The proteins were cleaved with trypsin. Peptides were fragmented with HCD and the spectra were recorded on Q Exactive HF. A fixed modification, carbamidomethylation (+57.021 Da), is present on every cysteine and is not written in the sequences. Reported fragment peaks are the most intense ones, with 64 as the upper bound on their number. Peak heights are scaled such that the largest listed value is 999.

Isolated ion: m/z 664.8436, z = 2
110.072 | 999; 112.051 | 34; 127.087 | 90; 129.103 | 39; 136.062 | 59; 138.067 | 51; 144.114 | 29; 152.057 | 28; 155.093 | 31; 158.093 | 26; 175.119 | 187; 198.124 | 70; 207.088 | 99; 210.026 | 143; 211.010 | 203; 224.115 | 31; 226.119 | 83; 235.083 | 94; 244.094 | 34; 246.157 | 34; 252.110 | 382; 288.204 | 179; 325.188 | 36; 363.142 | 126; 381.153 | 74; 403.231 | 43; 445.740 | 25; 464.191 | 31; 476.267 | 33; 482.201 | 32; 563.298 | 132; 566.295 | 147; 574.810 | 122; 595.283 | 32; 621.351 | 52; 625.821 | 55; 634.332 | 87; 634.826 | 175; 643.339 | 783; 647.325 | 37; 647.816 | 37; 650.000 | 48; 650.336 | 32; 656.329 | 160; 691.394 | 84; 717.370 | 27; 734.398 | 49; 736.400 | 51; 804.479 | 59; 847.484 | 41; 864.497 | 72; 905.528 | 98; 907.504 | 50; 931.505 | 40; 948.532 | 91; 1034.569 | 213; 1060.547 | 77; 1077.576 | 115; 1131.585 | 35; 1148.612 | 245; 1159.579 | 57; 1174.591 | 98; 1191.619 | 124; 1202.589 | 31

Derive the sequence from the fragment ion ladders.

The precursor m/z of 664.8436 at charge 2+ translates to a neutral mass of 1327.673 Da.

Take water plus a proton (19.018) as the start and read the y series from the C-terminus:
y1 175.119: +156.101 = R
y2 246.157: +71.038 = A
y4 476.267: +230.110 = perhaps E + T, or M + V (order unknown)
y5 563.298: +87.031 = S
y6 734.398: +171.100 = K(+43.01)
y7 847.484: +113.086 = L/I
y8 948.532: +101.048 = T
y9 1077.576: +129.044 = E
y10 1191.619: +114.043 = N
Last y ion to whole peptide (MH+): 137.06 = H

b ions: N-terminus first, starting mass one proton (1.007):
b2 252.110: +251.103 = perhaps H + N (order unknown)
b3 381.153: +129.043 = E
b4 482.201: +101.048 = T
b5 595.283: +113.082 = L/I

From these steps alone: HNETLK(carb)S(230.110 Da)AR. Each L may be isoleucine.

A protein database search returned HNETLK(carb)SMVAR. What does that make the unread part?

MV weighs 230.109, for the gap of 230.110.
Peptide mass: 1327.667 Da (calculated).

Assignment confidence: 90%
Annotation: 110.072 [H immonium], 252.110 [b2], 175.119 [y1], 656.329 [precursor-NH3^2], 563.298 [y5], 363.142 [b3-H2O], 1191.619 [y10], 1077.576 [y9], 1174.591 [y10-NH3], 235.083 [b2-NH3], 948.532 [y8], 1060.547 [y9-NH3], 381.153 [b3], 734.398 [y6], 847.484 [y7], 931.505 [y8-NH3], 246.157 [y2], 244.094 [int NE], 476.267 [y4], 482.201 [b4], 595.283 [b5], 464.191 [b4-H2O], 224.115 [a2], 717.370 [y6-NH3], 158.093 [y1-NH3]